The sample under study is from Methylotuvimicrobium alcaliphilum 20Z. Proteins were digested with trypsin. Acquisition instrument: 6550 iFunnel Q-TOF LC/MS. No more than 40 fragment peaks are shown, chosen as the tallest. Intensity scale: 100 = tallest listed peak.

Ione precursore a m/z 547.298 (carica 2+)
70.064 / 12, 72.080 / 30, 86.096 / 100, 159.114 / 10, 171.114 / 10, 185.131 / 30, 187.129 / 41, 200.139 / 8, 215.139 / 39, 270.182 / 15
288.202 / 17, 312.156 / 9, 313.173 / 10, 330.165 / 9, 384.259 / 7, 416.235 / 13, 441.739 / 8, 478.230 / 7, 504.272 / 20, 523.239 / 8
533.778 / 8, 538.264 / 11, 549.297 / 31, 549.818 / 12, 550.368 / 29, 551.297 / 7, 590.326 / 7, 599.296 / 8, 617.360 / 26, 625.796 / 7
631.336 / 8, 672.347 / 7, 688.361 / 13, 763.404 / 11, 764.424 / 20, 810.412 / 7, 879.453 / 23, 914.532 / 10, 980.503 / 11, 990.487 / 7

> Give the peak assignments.
288.202 y2 +IR; 504.272 y4 +TD; 617.360 y5 +L; 764.424 y6 +F; 879.453 y7 +D; 980.503 y8 +T; 215.139 b2 +LT; 330.165 b3 +D; 590.326 b5 +FL; 312.156 b3-H2O; 86.096 immonium L/I

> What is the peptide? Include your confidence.
LTDFLTDIR
Conf.: very high, 99%

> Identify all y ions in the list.
y2, y4, y5, y6, y7 and y8.

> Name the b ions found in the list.
b2, b3 and b5.